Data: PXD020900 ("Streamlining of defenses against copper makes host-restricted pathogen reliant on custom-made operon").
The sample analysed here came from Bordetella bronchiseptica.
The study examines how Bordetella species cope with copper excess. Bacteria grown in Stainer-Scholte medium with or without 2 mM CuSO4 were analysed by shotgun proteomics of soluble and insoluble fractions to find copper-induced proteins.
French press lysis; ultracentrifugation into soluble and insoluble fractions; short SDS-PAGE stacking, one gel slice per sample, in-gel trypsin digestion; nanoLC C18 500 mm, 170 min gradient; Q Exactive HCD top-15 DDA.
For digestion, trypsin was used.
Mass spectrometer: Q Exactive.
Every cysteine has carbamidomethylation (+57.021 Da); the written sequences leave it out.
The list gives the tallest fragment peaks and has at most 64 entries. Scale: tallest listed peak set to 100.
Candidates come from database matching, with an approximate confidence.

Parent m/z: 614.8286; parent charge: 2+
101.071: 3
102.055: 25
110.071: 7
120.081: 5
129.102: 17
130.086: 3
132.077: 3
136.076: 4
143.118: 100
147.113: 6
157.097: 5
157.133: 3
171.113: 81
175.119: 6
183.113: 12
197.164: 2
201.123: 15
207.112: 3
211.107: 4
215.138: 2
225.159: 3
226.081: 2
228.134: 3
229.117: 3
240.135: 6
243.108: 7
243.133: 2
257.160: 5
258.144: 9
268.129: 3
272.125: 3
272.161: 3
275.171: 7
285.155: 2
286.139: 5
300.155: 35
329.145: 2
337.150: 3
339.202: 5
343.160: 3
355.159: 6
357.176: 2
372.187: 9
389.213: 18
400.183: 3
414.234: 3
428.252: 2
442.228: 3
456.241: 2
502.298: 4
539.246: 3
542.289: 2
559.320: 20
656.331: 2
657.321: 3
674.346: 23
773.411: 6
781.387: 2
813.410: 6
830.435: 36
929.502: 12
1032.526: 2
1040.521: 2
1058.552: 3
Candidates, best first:
  GLEVGVDGLNQK | 99%
PTMs: none | Formula: C52H89N15O19 | Calculated mass: 1227.6459 Da | Error: -2.7 ppm | Intensity explained: 85% | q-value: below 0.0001 | From protein: Carbamoyl phosphate synthase large chain (carB, A0ABR4R870) | Position in protein: 408-419 | Species: Bordetella bronchiseptica | Observed mass: 1227.643 Da | Order not shown by the fragments: G1-L2
Fragment matches:
101.07,immonium Q
102.06,immonium E
129.10,y1-H2O
130.09,y1-NH3
143.12,a2
147.11,y1
157.10,int VG
171.11,b2
201.12,int EV-CO
211.11,int EV-H2O
215.14,int LE-CO
228.13,int LN
229.12,int EV
243.11,int NQ
243.13,int LE
257.16,y2-H2O
258.14,y2-NH3
268.13,int EVG-H2O
272.13,int GVD
272.16,a3
275.17,y2
285.16,int GLN
286.14,int EVG
300.16,b3
329.15,int GVDG
372.19,y3-NH3
389.21,y3
400.18,int DGLN
428.25,a5
456.24,b5
502.30,y4
542.29,y5-NH3
559.32,y5
656.33,y6-H2O
657.32,y6-NH3
674.35,y6
773.41,y7
813.41,y8-NH3
830.44,y8
929.50,y9
1058.55,y10